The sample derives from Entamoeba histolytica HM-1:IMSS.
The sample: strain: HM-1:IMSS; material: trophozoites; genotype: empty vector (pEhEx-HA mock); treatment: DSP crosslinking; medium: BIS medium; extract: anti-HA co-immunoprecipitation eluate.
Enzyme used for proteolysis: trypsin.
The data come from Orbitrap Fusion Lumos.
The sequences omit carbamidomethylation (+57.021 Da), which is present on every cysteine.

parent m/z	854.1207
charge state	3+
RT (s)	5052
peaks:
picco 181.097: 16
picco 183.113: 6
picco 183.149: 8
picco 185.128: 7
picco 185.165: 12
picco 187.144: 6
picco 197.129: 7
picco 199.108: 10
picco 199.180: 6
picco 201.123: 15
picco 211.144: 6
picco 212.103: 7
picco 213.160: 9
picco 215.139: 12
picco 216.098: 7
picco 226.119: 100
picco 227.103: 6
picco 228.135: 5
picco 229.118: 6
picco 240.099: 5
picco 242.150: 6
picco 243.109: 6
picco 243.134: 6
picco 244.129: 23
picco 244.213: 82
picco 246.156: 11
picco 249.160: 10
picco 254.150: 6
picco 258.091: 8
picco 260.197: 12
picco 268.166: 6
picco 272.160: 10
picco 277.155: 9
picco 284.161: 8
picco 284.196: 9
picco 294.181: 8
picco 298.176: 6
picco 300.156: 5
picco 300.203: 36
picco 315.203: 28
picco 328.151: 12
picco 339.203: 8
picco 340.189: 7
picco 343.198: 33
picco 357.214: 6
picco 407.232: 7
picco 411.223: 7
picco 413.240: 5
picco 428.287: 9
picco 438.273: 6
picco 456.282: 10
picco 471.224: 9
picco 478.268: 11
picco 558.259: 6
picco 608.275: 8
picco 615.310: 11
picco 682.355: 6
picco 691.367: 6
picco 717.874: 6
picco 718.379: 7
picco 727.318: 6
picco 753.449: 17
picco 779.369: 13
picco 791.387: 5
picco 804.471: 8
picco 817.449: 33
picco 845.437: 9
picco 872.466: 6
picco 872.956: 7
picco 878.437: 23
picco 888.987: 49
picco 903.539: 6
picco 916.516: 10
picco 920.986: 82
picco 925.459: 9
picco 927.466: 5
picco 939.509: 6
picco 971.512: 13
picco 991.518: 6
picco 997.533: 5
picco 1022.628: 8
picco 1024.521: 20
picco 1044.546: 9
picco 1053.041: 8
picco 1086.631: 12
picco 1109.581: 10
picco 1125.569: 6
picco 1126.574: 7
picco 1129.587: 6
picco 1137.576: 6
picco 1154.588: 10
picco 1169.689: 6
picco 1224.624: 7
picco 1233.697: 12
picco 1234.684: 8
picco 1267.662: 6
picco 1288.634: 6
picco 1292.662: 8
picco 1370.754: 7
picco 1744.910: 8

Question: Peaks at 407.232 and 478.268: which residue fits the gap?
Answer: Subtraction gives 71.036, which matches the residue mass of alanine (A) (71.037).

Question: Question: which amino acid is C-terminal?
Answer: It is lysine (K).

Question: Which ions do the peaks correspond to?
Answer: y(2) = 260.197, y(3) = 407.232, y(4) = 478.268, y(8) = 916.516, y(10) = 1086.631, y(11) = 1233.697, y(12) = 1370.754, y(17)++ = 971.512, y(18)++ = 1053.041, y(19)++ = 1109.581, b(3) = 244.129, b(4) = 343.198, b(5) = 456.282, b(8) = 817.449, b(16)++ = 872.466, b(17)++ = 920.986, y(7)-CH4SO = 753.449, y(10)-CH4SO = 1022.628, y(11)-CH4SO = 1169.689, y(17)-CH4SO++ = 939.509, b(3)-H2O = 226.119, b(5)-H2O = 438.273, a(4) = 315.203, a(5) = 428.287, internal TAV-H2O = 254.150, internal TAV = 272.160, internal AVL = 284.196, internal PLE = 340.189, internal PLEA = 411.223, internal PPFE = 471.224, internal PLEAM(ox) = 558.259

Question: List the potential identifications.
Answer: ATAVLYTPPFEHFGIVPLEAM(ox)IK (99%)

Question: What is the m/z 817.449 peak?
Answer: The m/z 817.449 peak is b(8), meaning the first 8 residues (ATAVLYTP), charge 1+.

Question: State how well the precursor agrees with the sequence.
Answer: The theoretical value, m/z 854.1222, yields a relative error of -1.7 ppm.

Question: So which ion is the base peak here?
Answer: m/z 226.119 is b(3)-H2O: the first 3 residues (ATA), charge 1+ after loss of water.

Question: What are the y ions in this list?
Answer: y2, y3, y4, y8, y10, y11, y12, y17, y18 and y19.